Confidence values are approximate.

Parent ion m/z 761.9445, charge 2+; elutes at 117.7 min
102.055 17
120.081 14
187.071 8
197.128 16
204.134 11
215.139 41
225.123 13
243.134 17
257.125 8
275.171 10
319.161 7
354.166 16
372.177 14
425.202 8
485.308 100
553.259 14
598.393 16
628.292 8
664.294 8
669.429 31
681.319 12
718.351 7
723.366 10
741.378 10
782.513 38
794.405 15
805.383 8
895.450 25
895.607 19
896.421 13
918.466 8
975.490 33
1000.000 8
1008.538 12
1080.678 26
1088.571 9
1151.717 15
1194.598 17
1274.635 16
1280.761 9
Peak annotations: 204.134 y2 +GK; 275.171 y3 +A; 485.308 y5 +PL; 598.393 y6 +I; 669.429 y7 +A; 782.513 y8 +L; 1080.678 y11 +GQL; 1151.717 y12 +A; 1280.761 y13 +E; 243.134 b2 +EI; 372.177 b3 +E; 628.292 b6 +AGQ; 741.378 b7 +L; 225.123 b2-18; 354.166 b3-18; 425.202 b4-18; 723.366 b7-18; 102.055 a1; 215.139 a2; 257.125 int(AGQ)
Proposed peptides:
1) EIEAGQLLAIPLAGK | almost certain, 99%
Chemical formula: C69H119N17O21
Explained intensity: 61%
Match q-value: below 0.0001
Looks chimeric with: FREGLDSLGLGEITLQSFGDK (3+, m/z 761.40): 319.161 y3; 553.259 y5; 681.319 y6; 718.351 b6; 794.405 y7; 805.383 b7; 895.450 y8; 918.466 b8; 975.490 b9; 1008.538 y9; 1088.571 b10; 1194.598 y11; 1274.635 b12

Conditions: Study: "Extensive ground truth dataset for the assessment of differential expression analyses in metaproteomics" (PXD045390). Cleaved with trypsin. For these measurements the instrument was Orbitrap Exploris 480 and fragmentation was done by HCD.